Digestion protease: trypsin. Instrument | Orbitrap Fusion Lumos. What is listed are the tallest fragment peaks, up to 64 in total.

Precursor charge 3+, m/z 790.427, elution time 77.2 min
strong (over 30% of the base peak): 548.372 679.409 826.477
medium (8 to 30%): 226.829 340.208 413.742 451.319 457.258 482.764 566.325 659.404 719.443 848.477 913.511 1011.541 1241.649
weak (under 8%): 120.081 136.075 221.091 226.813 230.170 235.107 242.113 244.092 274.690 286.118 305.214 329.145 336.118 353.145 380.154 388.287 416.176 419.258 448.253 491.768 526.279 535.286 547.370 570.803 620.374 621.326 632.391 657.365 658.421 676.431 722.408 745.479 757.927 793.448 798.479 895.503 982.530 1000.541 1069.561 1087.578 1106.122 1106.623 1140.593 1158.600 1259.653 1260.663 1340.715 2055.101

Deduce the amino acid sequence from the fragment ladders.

At charge 3+, a precursor m/z of 790.427 gives a neutral mass of 2368.259 Da.

y-ion series, C-terminus onward, starting at 19.018 (water plus a proton):
y1 451.319: +432.301 = K(+304.21)
y2 548.372: +97.053 = P
y3 676.431: +128.059 = Q
y5 848.477: +172.046 = a gap that fits D + G (order open)
y6 1011.541: +163.064 = Y
Difference between MH+ and the last y ion: 1357.73 = a gap, left open

b series read N-terminus first; origin at a proton (1.007):
b1 419.258: +418.251 = N with the terminal +304.21
b2 566.325: +147.067 = F
b3 679.409: +113.084 = L/I
b4 826.477: +147.068 = F
b5 913.511: +87.034 = S
b6 1000.541: +87.030 = S
b7 1087.578: +87.037 = S
b8 1158.600: +71.022 = A
b9 1259.653: +101.053 = T

Joining the ladders at b 1259.653 and y 1011.541: 99.08 = V

Combined: (+304.21)-NFLFSSSATVY[172.046]QPK(+304.21). These steps give only the mass of each gap. Read L as L or I.

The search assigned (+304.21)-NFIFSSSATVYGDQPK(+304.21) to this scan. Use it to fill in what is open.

172.046 Da is GD, whose residues add up to 172.048.
Its calculated mass is 2368.256 Da, and the precursor gives 2368.259.

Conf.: firm, 99%
Ions assigned:
548.372  y_2
679.409  b_3
826.477  b_4
566.325  b_2
848.477  y_5
451.319  y_1
1011.541  y_6
913.511  b_5
1241.649  b_9-H2O
659.404  y_3-NH3
1000.541  b_6
120.081  immonium F
419.258  b_1
274.690  y_2++
676.431  y_3
982.530  b_6-H2O
136.075  immonium Y
305.214  cleaved tag
658.421  y_3-H2O
1069.561  b_7-H2O
336.118  int. YGD
1260.663  b_9 13C
1158.600  b_8
895.503  b_5-H2O
1087.578  b_7
1259.653  b_9
244.092  int. DQ
1140.593  b_8-H2O
798.479  a_4
221.091  int. YG
235.107  int. FS
1340.715  b_10-H2O